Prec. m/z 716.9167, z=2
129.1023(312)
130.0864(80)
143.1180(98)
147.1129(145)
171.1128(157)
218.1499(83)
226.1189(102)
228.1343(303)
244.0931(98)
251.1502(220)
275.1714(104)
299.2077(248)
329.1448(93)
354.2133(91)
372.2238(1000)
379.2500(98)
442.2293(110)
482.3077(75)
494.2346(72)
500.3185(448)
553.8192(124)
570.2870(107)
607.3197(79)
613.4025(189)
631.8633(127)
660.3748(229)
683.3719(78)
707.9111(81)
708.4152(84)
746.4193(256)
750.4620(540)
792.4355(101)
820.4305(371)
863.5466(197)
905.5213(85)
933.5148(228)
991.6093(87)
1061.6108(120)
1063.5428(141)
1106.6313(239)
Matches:
1) KLKTGGNFKPSQK (45%)
2) KLKTGGNFKSPQK (40%)
These differ by one swap of neighbours.
Ions assigned (first sequence):
y1-18: 129.10
y1: 147.11
y10: 1063.54
y4-17: 442.23
y2: 275.17
precursor-17^2+: 708.42
precursor-18^2+: 707.91
y1-17: 130.09

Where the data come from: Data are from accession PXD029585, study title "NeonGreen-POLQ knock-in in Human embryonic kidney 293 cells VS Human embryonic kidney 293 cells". The sample analysed here came from Homo sapiens. Recorded for this sample: strain: HEK-293T; material: nuclear extract; extract: mNeonGreen-Trap immunoprecipitation. The proteins were cleaved with trypsin. The measurements used Orbitrap Exploris 480 as the mass spectrometer and HCD for fragmentation.